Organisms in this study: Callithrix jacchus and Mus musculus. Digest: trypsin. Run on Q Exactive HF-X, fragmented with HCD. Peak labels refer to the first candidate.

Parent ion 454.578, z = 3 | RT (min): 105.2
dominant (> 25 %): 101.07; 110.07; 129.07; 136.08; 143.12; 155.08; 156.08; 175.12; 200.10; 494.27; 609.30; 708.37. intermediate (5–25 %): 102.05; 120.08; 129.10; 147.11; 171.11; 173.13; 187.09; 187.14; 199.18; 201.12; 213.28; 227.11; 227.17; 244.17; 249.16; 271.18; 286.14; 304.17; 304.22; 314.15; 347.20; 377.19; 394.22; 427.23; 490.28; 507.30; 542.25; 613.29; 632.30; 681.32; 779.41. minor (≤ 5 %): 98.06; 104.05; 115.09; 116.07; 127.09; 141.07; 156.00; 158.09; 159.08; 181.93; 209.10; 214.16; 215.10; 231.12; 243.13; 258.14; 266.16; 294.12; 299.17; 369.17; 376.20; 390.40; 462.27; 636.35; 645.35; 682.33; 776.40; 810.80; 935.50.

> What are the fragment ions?
101.07 Imm-Q
102.05 Imm-E
110.07 Imm-H
156.08 y1
209.10 y2-H2O
227.11 y2
266.16 b2
314.15 y3
376.20 b3-H2O
377.19 b3-NH3
394.22 b3
427.23 y4
490.28 b4-NH3
507.30 b4
542.25 y5
613.29 y6
935.50 b8

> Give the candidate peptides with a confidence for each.
#1 KHQLLEADISAH	secure